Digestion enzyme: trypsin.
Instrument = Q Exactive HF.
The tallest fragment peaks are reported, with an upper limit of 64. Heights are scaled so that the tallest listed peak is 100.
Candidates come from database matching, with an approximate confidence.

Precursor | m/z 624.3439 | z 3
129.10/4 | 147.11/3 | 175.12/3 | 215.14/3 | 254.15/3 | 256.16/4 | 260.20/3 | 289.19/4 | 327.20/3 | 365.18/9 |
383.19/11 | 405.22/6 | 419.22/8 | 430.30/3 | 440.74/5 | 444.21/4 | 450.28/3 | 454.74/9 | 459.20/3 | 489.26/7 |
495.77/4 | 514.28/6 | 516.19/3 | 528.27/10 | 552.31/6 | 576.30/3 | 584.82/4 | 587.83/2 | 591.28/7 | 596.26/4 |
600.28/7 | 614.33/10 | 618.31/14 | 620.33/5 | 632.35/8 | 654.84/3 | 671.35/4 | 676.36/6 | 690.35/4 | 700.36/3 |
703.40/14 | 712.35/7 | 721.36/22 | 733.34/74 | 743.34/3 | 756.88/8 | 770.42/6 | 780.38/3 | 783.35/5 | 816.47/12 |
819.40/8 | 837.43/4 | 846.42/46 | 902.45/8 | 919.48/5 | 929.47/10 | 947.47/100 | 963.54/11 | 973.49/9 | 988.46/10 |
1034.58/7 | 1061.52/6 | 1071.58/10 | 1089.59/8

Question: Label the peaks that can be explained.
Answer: 147.11 y1, 260.20 y2, 430.30 y4, 703.40 y7, 816.47 y8, 963.54 y9, 1034.58 y10, 450.28 b4, 837.43 b7, 419.22 b7^2+, 454.74 b8^2+, 528.27 b9^2+, 584.82 b10^2+, 620.33 b11^2+, 721.36 b13^2+, 756.88 b14^2+, 129.10 y1-H2O, 576.30 b10-NH3^2+, 654.84 b12-H2O^2+, 712.35 b13-H2O^2+, 459.20 int(AHSY)

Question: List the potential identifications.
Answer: KLAHSYHAFLASDAVIK (confident, 99%)

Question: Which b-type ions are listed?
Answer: b4, b7, b8, b9, b10, b11, b13 and b14.